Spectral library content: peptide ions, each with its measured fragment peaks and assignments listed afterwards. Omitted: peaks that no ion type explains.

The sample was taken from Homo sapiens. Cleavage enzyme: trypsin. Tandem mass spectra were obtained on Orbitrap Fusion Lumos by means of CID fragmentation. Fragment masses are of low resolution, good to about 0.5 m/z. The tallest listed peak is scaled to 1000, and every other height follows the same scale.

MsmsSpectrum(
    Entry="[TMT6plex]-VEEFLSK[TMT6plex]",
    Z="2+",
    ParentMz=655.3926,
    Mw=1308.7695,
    ms2=[(301.2, 267, "a1"), (329.2, 346, "b1"), (376.3, 423, "y1"), (430.3, 119, "a2"), (458.3, 519, "b2"), (463.3, 656, "y2"), (559.3, 144, "a3"), (576.3, 531, "y3"), (577.1, 102, "y3 iso1"), (587.3, 762, "b3"), (646.4, 818, "precursor-H2O 2+"), (723.4, 730, "y4"), (734.4, 540, "b4"), (819.5, 73, "a5"), (834.5, 112, "y5-H2O"), (847.5, 503, "b5"), (852.5, 685, "y5"), (853.4, 88, "y5 iso1"), (934.6, 248, "b6"), (963.6, 103, "y6-H2O"), (981.5, 1000, "y6"), (982.4, 101, "y6 iso1")]
)
P(correct): 99%

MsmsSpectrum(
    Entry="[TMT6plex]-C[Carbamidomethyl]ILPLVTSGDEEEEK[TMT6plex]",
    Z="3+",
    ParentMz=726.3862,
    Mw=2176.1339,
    ms2=[(376.3, 921, "y1"), (377.3, 202, "y1 iso1"), (503.3, 190, "b2"), (505.4, 978, "y2"), (506.3, 355, "y2 iso1"), (514.0, 327, "b7 2+"), (548.5, 492, "b8-H2O 2+"), (576.6, 333, "y8 2+"), (616.4, 1000, "b3"), (617.4, 538, "b3 iso1"), (627.0, 358, "y9 2+"), (634.3, 672, "y3"), (635.3, 291, "y3 iso1"), (643.6, 103, "b10 2+"), (745.4, 108, "y4-H2O"), (763.4, 576, "y4"), (764.4, 294, "y4 iso1"), (772.7, 323, "b12 2+"), (826.5, 343, "b5"), (892.6, 151, "y5 or b14-H2O 2+"), (901.9, 501, "b14 2+"), (925.5, 901, "b6"), (1007.4, 134, "y6"), (1026.6, 376, "b7"), (1064.5, 171, "y7")]
)
P(correct): 99%

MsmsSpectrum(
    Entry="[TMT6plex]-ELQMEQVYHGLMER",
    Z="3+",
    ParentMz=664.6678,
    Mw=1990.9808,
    ms2=[(453.4, 197, "y7 2+"), (472.2, 105, "b2"), (502.9, 144, "y8 2+"), (544.5, 265, "b7 2+"), (548.3, 123, "y4"), (600.4, 597, "b3"), (605.3, 1000, "y5"), (606.3, 469, "y5 iso1"), (631.2, 91, "y10 2+"), (694.6, 208, "b9 2+"), (723.3, 189, "b10 2+"), (731.3, 488, "b4"), (732.4, 244, "b4 iso1"), (742.4, 722, "y6"), (761.0, 106, "y12 2+"), (779.6, 131, "b11 2+"), (860.4, 337, "b5"), (905.4, 691, "y7"), (988.5, 424, "b6"), (1004.5, 170, "y8"), (1087.5, 251, "b7"), (1250.6, 152, "b8")]
)
P(correct): 99%

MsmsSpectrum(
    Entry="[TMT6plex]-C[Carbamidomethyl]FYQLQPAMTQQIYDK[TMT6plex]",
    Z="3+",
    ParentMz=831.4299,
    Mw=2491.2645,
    ms2=[(376.3, 183, "y1"), (471.5, 172, "b5 2+"), (491.3, 301, "y2"), (492.4, 72, "y2 iso1"), (537.2, 71, "b2"), (619.6, 216, "b8 2+ or y8-H2O 2+"), (636.3, 124, "y3-H2O"), (654.4, 924, "y3"), (655.3, 311, "y3 iso1"), (700.3, 112, "b3"), (701.2, 62, "b3 iso1"), (712.3, 357, "y10 2+"), (735.6, 94, "b10 2+"), (767.5, 331, "y4"), (768.4, 138, "y4 iso1"), (863.7, 355, "b12 2+"), (895.5, 197, "y5"), (896.5, 118, "y5 iso1"), (919.9, 310, "b13 2+"), (941.4, 134, "b5"), (1001.7, 186, "b14 2+"), (1023.5, 88, "y6"), (1024.5, 55, "y6 iso1"), (1069.5, 1000, "b6"), (1124.6, 115, "y7"), (1125.5, 100, "y7 iso1"), (1237.6, 73, "b8"), (1238.5, 72, "b8 iso1"), (1368.5, 71, "b9"), (1423.6, 96, "y10")]
)
P(correct): 99%

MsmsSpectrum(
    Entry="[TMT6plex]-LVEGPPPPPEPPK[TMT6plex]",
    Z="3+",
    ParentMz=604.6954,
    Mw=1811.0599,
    ms2=[(285.9, 1000, "y3 2+"), (376.3, 199, "y1"), (377.3, 61, "y1 iso1"), (402.9, 284, "b6-H2O 2+"), (412.0, 979, "b6 2+"), (442.3, 187, "b2"), (447.5, 839, "y6 2+"), (460.6, 645, "b7 2+"), (473.3, 266, "y2"), (474.3, 86, "y2 iso1"), (496.1, 839, "y7 2+"), (509.1, 457, "b8 2+"), (544.3, 539, "y8 2+"), (557.7, 87, "b9 2+"), (570.4, 783, "y3"), (592.7, 256, "y9 2+"), (599.0, 80, "precursor-H2O 3+"), (610.4, 156, "b4-H2O"), (622.1, 472, "b10 2+"), (628.4, 488, "b4"), (699.4, 76, "y4"), (707.4, 173, "b5-H2O"), (708.4, 95, "b5-H2O iso1"), (719.4, 62, "b12 2+"), (725.4, 508, "b5"), (796.5, 667, "y5"), (822.5, 287, "b6"), (893.5, 417, "y6"), (919.5, 179, "b7"), (990.5, 97, "y7"), (1242.7, 163, "b10")]
)
P(correct): 99%